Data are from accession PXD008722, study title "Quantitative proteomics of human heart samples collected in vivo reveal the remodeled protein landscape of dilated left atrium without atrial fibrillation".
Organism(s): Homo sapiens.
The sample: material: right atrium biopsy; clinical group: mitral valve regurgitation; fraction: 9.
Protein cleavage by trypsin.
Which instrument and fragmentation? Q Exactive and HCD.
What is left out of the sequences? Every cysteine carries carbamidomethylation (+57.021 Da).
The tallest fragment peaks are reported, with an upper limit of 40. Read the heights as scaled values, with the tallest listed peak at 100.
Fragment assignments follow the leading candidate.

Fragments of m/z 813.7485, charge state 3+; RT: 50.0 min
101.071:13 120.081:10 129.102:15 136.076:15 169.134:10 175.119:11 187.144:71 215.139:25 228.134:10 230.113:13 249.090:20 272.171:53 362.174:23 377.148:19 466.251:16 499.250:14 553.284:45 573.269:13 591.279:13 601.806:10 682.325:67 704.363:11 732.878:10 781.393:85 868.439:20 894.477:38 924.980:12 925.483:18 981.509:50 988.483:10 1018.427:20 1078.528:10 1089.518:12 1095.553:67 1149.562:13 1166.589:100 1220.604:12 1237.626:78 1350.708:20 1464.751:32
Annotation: y1 +R 175.119, y2 +P 272.171, y4 +GH 466.251, y5 +S 553.284, y6 +E 682.325, y7 +V 781.393, y8 +L 894.477, y9 +S 981.509, y10 +N 1095.553, y11 +A 1166.589, y12 +A 1237.626, y13 +L 1350.708, y14 +N 1464.751, y14^2 732.878, y17^2 +DGV 868.439, y18^2 +I 924.980, b2 +TL 215.139, b3 +M[+15.9949] 362.174, b5 +TQ 591.279, b6 +I 704.363, b10 1089.518, y10-NH3 1078.528, y11-NH3 1149.562, y12-NH3 1220.604, b5-H2O 573.269, a2 187.144, int. NL 228.134, int. TQ 230.113, int. M[+15.9949]T 249.090, int. M[+15.9949]TQ 377.148, imm. Q 101.071, y18^2 iso1 925.483
Candidates, best first: {"TLM[+15.9949]TQIDGVNLAANSLVESGHPR": "confident, 99%"}
Formula: C102H171N31O36S; Error: +0.5 ppm; Matched intensity: 91%; Bonds covered: 17 of 22; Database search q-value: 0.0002; Species: Homo sapiens; Precursor neutral mass: 2438.224 Da; Order not shown by the fragments: T1-L2, T4-Q5, D7-V9, G20-H21